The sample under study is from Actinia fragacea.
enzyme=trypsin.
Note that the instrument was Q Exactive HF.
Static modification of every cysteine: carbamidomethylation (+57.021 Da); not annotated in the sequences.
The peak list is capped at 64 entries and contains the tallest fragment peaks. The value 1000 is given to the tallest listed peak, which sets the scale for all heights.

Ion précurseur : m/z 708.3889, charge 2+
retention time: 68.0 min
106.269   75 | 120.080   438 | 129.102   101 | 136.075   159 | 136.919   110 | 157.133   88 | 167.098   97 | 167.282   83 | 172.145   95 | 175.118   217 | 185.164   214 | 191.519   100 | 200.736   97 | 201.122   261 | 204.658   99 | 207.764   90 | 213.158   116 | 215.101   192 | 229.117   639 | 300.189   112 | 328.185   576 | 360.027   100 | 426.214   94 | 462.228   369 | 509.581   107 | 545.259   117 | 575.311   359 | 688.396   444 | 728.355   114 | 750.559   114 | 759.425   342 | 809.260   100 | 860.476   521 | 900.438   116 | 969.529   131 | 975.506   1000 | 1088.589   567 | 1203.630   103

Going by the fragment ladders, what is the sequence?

Precursor m/z 708.3889, charge 2+, neutral mass 1414.763 Da.

Here is the y series, read from the C-terminus and starting from water plus a proton (19.018):
y1 175.118: +156.100 = R
y? 462.228: +287.110 = perhaps T + W (order unknown)
y? 575.311: +113.083 = L/I
y? 688.396: +113.085 = L/I
y? 759.425: +71.029 = A
y? 860.476: +101.051 = T
y? 975.506: +115.030 = D
y? 1088.589: +113.083 = L/I
The gap from the last y ion to the whole peptide (MH+) is 327.18, which corresponds to an unread stretch

The b ladder begins at 1.007 (a proton) and is read from the N-terminus:
b2 229.117: +228.110 = perhaps D + L/I, or E + V, or M + P (order unknown)
b3 328.185: +99.068 = V

Partial sequence: [228.110 Da]VLDTALL[287.110 Da]R. I and L are not distinguished.

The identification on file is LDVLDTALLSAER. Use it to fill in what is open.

The gap of 228.110 is LD, calculated 228.111.
The gap of 287.110 is SAE, calculated 287.112.
Total: 1414.767 Da calculated, 1414.763 Da from the precursor.

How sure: 99%
Peak identities: y1 at 175.118, internal-VL-CO at 185.164, a2 at 201.122, internal-VL at 213.158, internal-DV at 215.101, b2 at 229.117, a3 at 300.189, b3 at 328.185, y4 at 462.228, y5 at 575.311, y6 at 688.396, y7 at 759.425, y8 at 860.476, y9 at 975.506, y10 at 1088.589